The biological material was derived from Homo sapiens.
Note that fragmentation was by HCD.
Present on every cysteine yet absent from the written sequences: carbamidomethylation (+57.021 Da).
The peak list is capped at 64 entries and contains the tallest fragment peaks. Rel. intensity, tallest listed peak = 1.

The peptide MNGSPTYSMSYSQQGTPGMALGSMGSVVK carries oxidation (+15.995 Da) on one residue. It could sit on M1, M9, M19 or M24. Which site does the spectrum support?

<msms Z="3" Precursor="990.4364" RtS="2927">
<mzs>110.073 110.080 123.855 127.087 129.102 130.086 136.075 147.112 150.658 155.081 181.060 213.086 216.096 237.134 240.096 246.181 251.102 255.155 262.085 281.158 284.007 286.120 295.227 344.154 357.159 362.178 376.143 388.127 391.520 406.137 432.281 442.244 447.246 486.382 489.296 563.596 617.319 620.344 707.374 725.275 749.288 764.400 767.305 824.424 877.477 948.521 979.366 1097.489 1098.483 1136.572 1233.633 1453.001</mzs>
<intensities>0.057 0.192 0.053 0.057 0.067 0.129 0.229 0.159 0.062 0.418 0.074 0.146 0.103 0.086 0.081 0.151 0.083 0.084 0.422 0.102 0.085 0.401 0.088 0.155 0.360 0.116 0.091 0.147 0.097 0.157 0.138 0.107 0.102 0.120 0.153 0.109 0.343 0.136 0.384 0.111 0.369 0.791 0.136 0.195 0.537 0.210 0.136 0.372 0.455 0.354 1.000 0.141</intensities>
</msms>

M1 fits b2+ at 262.085, b4+ at 406.137 and b7+ at 767.305; the alternative, M9, fails to. b2+ at 262.085, y12+ at 1136.572 and y13+ at 1233.633: consistent with M1, not with M19. The ion evidence from y8+ at 764.400, y9+ at 877.477 and y13+ at 1233.633 matches a modified M1 and not a modification on M24. M1 bears the modification, and the peptide is M[Oxidation]NGSPTYSMSYSQQGTPGMALGSMGSVVK.

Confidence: 99%
Ion assignments: {"internal PG-CO": 127.09, "y1-H2O+": 129.10, "y1-NH3+": 130.09, "imm(Y)": 136.08, "y1+": 147.11, "internal PG": 155.08, "internal SQ": 216.10, "y2+": 246.18, "internal YS": 251.10, "b2+": 262.09, "internal PGM": 286.12, "internal SQQ": 344.15, "internal PGMA": 357.16, "b4-H2O+": 388.13, "b4+": 406.14, "y4+": 432.28, "y5+": 489.30, "y13++": 617.32, "y6+": 620.34, "y7+": 707.37, "b7-H2O+": 749.29, "y8+": 764.40, "b7+": 767.31, "y17++": 824.42, "y9+": 877.48, "y10+": 948.52, "y12+": 1136.57, "y13+": 1233.63}